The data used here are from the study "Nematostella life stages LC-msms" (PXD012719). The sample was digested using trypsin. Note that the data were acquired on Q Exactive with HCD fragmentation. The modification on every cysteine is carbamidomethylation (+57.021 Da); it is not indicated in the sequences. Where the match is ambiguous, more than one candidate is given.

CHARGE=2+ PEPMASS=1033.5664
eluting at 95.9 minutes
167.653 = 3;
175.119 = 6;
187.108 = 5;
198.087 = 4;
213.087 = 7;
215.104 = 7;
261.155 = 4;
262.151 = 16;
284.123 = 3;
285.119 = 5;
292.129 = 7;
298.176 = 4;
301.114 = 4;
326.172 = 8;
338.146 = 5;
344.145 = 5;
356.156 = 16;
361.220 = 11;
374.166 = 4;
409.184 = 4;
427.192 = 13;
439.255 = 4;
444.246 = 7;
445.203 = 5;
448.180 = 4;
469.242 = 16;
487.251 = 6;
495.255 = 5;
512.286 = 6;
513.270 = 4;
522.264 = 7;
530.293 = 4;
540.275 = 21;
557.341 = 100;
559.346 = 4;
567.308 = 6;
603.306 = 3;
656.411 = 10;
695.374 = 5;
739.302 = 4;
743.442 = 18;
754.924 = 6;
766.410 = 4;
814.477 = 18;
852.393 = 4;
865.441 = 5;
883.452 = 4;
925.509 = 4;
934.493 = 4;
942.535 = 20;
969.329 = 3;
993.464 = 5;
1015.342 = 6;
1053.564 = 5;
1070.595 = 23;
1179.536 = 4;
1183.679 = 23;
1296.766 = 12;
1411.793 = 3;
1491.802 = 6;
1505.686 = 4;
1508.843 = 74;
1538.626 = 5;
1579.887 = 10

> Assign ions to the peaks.
175.119: y1 | 187.108: int(SV) | 213.087: int(PD) | 262.151: y2 | 284.123: int(APD) | 326.172: int(PDI) | 361.220: y3 | 439.255: int(PDIL) | 469.242: b6-H2O | 487.251: b6 | 540.275: b7-H2O | 557.341: y5 | 656.411: y6 | 695.374: int(PDILQQ) | 743.442: y7 | 754.924: y14^2+ | 814.477: y8 | 865.441: b10-H2O | 883.452: b10 | 925.509: y9-NH3 | 942.535: y9 | 1053.564: y10-NH3 | 1070.595: y10 | 1183.679: y11 | 1296.766: y12 | 1411.793: y13 | 1508.843: y14 | 1579.887: y15

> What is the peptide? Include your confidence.
LASGGTAPDILQQASVPVVSR 99%

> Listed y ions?
y1, y2, y3, y5, y6, y7, y8, y9, y10, y11, y12, y13, y14 and y15.